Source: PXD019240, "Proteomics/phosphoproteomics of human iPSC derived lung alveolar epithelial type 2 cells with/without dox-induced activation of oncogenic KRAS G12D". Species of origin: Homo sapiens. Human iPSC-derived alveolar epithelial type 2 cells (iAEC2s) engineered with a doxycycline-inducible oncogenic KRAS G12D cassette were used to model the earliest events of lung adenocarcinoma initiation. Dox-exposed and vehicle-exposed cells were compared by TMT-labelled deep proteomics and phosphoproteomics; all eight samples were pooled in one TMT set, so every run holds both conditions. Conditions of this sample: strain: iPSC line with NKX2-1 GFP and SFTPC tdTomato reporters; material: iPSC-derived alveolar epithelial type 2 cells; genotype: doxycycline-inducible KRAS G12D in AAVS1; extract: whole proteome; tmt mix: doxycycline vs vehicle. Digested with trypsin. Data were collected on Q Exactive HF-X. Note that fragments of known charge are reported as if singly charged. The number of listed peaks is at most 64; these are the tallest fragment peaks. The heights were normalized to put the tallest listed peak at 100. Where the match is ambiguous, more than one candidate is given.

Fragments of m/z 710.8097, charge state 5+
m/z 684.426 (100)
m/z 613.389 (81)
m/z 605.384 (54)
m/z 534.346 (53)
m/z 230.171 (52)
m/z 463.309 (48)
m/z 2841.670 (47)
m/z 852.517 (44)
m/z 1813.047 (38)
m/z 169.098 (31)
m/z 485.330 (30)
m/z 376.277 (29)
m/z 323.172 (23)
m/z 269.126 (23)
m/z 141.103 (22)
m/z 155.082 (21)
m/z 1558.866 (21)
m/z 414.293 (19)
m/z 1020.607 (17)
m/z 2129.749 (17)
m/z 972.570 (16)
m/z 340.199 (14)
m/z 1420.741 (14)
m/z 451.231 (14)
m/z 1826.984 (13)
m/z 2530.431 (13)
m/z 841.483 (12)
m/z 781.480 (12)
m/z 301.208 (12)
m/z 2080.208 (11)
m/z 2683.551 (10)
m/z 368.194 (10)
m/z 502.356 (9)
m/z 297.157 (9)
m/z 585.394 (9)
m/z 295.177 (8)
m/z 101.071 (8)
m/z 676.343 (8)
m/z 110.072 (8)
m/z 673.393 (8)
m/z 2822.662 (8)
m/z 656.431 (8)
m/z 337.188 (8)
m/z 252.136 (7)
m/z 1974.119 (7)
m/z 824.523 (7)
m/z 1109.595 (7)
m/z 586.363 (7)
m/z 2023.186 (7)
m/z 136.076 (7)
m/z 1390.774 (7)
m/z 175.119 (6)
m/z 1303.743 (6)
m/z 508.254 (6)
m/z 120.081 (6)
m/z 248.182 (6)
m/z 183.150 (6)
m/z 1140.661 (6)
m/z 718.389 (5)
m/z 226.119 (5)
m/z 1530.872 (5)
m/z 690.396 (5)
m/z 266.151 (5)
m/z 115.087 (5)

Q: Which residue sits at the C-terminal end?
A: Lysine, i.e. K.

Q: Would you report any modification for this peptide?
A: Yes. The peptide carries the following: a TMT 6/10/11-plex tag on the N-terminus, a TMT 6/10/11-plex tag on K20 and a TMT 6/10/11-plex tag on K31.

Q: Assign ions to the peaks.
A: {"y1": 376.277, "y2": 463.309, "y3": 534.346, "y4": 605.384, "y8": 972.570, "y10": 1140.661, "y14": 1813.047, "y16": 2023.186, "y17": 2080.208, "y22": 2530.431, "b1": 301.208, "b2": 414.293, "b3": 485.330, "b4": 613.389, "b5": 684.426, "b6": 781.480, "b7": 852.517, "b9": 1020.607, "a4": 585.394, "a5": 656.431, "a7": 824.523, "AP-CO internal": 141.103, "PG internal": 155.082, "AP internal": 169.098, "APG internal": 226.119, "PGP internal": 252.136, "PAP internal": 266.151, "PGN internal": 269.126, "QAP internal": 297.157, "PAPG internal": 323.172, "APAP internal": 337.188, "AQAP internal": 368.194, "PGPAQ internal": 451.231, "PGPAQG internal": 508.254, "PMK(+229.16) internal": 586.363, "PMK(+229.16)S internal": 673.393, "PMK(+229.16)SPA internal": 841.483, "Q immonium": 101.071, "cleaved tag": 230.171}

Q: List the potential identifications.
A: (+229.16)-ALAQAPAPAPGPAQGPLPMK(+229.16)SPAPGNVAASK(+229.16)
ID confidence: 99%